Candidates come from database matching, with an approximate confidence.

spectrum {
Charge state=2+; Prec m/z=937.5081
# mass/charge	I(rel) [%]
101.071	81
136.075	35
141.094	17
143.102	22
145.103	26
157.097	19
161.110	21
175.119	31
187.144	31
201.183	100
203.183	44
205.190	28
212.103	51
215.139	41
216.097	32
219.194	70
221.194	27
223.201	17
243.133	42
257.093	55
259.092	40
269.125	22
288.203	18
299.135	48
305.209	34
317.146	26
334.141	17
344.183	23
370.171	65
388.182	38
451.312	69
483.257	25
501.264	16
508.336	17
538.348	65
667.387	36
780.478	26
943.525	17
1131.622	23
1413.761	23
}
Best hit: ASQTLELSTYLESK[iTRAQ8plex]
Probability: 99%
Molecular formula: C75[13C]7H136N19[15N]O29; Error: +1.6 ppm; Share of listed intensity explained: 45%; Measured neutral mass: 1873.002 Da; Residues the ladder does not order: A1-T4, E6-L7, S8-T9
Annotated peaks: immonium Q 101.071, immonium Y 136.075, b3-H2O 269.125, int(SQT-H2O) 299.135, cleaved tag 305.209, int(SQT) 317.146, int(TLE) 344.183, b4-H2O 370.171, b4 388.182, y1 451.312, b5-H2O 483.257, b5 501.264, y2 538.348, y3 667.387, y4 780.478, y5 943.525, y7 1131.622

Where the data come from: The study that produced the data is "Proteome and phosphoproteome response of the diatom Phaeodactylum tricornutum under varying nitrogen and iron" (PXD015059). Sample species: Phaeodactylum tricornutum. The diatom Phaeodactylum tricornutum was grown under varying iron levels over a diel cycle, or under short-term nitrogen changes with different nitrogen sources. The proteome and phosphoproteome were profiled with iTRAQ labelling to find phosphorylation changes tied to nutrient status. Sample details: material: cells. Proteins were digested with trypsin. Run on LTQ Orbitrap Velos.